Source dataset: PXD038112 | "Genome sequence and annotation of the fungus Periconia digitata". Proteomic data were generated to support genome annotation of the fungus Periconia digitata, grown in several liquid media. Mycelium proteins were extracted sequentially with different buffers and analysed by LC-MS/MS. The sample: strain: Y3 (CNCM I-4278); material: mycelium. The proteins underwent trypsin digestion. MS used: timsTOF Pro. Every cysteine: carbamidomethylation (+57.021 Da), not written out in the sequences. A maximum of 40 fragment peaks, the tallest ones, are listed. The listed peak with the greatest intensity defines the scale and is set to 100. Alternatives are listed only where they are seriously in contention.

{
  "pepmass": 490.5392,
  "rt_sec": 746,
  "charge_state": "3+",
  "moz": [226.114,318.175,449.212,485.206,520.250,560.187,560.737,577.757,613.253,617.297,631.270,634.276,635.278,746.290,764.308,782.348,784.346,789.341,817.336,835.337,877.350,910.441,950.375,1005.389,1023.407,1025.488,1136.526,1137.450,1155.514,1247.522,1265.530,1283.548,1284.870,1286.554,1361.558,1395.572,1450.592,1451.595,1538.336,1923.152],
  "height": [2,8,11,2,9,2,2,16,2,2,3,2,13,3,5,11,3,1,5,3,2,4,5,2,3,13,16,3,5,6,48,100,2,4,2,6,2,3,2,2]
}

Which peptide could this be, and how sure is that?
GEEEDKFDAMGNK
ID confidence: 0.99

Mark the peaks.
318.18 y3 | 449.21 y4 | 520.25 y5 | 560.19 b5 | 577.76 y10++ | 635.28 y6 | 782.35 y7 | 817.34 b7-H2O | 835.34 b7 | 910.44 y8 | 950.38 b8 | 1265.53 y11-H2O | 1283.55 y11 | 1395.57 y12-NH3

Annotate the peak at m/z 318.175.
m/z 318.175 is identified as y3, representing the last 3 residues (GNK), charge 1+.

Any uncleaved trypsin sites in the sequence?
1, C-terminal to K6.

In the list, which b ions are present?
b5, b7 and b8.